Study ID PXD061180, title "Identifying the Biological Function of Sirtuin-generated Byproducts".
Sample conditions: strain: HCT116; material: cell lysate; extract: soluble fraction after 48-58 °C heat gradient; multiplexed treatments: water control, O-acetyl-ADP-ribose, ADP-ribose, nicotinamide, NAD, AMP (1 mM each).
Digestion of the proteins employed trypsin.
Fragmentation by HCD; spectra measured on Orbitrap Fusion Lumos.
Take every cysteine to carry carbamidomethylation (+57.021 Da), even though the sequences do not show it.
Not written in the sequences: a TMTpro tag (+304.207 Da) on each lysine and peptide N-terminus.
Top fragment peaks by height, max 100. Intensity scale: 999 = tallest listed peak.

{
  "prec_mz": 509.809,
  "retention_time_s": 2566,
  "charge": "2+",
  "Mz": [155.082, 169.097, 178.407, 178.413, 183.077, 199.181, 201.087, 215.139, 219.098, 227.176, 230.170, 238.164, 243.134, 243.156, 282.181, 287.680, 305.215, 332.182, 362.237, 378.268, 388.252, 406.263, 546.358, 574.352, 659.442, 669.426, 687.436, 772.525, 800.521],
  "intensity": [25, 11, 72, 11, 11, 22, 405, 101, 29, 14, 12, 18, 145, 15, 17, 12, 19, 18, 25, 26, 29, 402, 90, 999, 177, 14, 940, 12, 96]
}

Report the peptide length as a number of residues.
Residues: 7.

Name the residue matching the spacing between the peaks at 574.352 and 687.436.
The step is 113.084; leucine or isoleucine (L/I) has residue mass 113.084 and matches it.

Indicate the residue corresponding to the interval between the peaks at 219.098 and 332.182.
The interval measures 113.084 and matches leucine or isoleucine (L/I), residue mass 113.084.

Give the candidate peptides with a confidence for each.
TPAILEA
Reliability: good
Other candidates: none found

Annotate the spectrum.
219.10 (y_2 +EA), 332.18 (y_3 +L), 406.26 (b_1 +T), 574.35 (b_3 +PA), 687.44 (b_4 +I), 800.52 (b_5 +L), 201.09 (y_2-H2O), 669.43 (b_4-H2O), 378.27 (a_1), 546.36 (a_3), 659.44 (a_4), 772.53 (a_5), 169.10 (internal PA), 199.18 (internal IL-CO), 215.14 (internal LE-CO), 227.18 (internal IL), 243.13 (internal LE), 282.18 (internal PAI), 305.22 (whole tag)

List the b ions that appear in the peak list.
b1, b3, b4 and b5.

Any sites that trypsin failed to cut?
The peptide contains none.

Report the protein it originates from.
Catenin delta-1 (CTNND1, O60716), residues 677 to 683.

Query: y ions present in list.
y2 and y3.